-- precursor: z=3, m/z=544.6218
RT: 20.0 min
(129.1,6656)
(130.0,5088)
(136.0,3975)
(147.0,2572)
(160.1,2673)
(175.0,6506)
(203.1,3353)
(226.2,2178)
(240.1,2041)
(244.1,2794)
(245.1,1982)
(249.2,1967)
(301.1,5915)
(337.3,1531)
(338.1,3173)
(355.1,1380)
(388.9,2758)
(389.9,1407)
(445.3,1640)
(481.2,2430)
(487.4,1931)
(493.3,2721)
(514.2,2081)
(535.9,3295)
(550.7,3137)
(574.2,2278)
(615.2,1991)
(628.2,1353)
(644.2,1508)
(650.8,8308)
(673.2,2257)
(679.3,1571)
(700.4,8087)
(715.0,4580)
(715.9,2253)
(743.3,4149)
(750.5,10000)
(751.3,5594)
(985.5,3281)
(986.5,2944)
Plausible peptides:
1. FRPLNDSEVVRGDK | 98%
Mods: none | Molecular formula: C70H114N22O23 | Mass error: +0.5 ppm | Intensity explained: 22% | Neutral mass: 1630.844 Da
Peak identities:
129.1  y1-H2O
147.0  y1
160.1  y3++
244.1  y2-H2O
337.3  y6++
445.3  y8++
514.2  b4
574.2  y5
628.2  b5
673.2  y6
743.3  b6 or b13++

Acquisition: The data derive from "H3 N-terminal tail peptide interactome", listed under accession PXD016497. The sample comes from Xenopus laevis. The peptides result from digestion with trypsin. Instrument: Orbitrap Fusion (fragmentation by HCD). The fragment scans are low resolution (about ±0.5 m/z).